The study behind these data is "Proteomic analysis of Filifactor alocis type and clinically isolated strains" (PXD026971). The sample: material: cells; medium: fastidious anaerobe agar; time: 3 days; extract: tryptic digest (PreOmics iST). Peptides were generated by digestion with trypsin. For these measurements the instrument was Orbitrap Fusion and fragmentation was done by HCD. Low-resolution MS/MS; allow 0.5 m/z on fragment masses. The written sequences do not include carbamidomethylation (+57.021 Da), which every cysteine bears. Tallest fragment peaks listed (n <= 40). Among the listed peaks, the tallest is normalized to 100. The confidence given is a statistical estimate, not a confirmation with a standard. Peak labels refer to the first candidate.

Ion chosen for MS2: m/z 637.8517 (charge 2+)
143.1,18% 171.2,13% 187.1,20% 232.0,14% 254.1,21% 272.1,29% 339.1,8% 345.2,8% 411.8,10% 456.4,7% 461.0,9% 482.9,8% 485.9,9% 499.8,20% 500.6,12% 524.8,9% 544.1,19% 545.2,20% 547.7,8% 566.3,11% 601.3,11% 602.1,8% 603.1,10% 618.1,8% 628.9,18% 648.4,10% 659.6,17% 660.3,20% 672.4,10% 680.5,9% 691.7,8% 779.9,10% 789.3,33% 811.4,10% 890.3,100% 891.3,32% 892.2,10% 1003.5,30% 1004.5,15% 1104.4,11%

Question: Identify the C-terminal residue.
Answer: Arginine, written R.

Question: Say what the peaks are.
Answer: 232.0: y2; 345.2: y3; 545.2: y5; 660.3: y6; 789.3: y7; 890.3: y8; 1003.5: y9; 1104.4: y10; 171.2: b2; 272.1: b3; 254.1: b3-18; 143.1: a2; 628.9: precursor-18(2+); 891.3: y8 iso1; 1004.5: y9 iso1

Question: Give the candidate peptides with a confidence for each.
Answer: GLTLTEDTVIGR (confidence 0.99)

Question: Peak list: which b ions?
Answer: b2 and b3.